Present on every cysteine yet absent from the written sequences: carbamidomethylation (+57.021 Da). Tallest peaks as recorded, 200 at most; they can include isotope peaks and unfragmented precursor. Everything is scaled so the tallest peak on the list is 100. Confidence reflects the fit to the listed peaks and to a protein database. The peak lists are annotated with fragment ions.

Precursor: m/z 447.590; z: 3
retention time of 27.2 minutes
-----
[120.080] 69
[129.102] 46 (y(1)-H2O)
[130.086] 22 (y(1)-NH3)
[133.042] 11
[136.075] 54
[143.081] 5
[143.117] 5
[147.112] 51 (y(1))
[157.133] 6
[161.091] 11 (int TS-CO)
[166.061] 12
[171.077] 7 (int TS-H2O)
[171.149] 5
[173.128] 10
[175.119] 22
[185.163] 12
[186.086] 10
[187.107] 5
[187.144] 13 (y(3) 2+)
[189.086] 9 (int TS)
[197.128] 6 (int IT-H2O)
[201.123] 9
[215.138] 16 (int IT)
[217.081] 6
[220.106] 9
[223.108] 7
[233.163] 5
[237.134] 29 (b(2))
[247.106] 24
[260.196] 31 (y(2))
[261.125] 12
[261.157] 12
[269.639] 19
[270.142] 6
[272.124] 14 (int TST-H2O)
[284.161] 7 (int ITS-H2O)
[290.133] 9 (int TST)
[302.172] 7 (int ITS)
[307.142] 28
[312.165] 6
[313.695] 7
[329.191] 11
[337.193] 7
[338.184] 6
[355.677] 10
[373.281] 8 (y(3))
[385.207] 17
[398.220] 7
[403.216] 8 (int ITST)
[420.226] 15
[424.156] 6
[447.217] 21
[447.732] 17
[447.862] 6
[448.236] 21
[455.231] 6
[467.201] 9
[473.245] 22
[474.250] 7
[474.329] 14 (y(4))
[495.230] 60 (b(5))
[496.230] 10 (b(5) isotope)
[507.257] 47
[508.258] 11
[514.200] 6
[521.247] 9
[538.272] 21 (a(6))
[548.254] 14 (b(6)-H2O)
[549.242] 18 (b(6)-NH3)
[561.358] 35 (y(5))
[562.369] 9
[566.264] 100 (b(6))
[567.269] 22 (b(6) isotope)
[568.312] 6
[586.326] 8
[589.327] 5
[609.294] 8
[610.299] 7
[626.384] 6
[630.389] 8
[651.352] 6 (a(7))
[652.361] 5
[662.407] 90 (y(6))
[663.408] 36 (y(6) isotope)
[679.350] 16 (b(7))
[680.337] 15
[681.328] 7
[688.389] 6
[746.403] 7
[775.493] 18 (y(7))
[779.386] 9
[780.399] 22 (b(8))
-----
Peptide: VHSNGAITSTILK
Conf.: very high, 99%
PTMs: none
Molecular formula: C58H101N17O19
Calculated monoisotopic mass: 1339.7460 Da
Matched intensity: 51%
Cleavages seen: 9 of 12
Protein match: Protein tfg-1 (tfg-1, Q9U1W1)
Residues: 2-14
Protein's organism: Caenorhabditis elegans
Observed mass: 1339.748 Da

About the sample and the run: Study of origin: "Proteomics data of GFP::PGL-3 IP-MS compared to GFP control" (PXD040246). The material is from Caenorhabditis elegans. Sample conditions: material: embryos; treatment: heat stress (26 °C); extract: GFP-Trap immunoprecipitation. Proteins were subjected to digestion with trypsin. For these measurements the instrument was Orbitrap Exploris 480 and fragmentation was done by HCD.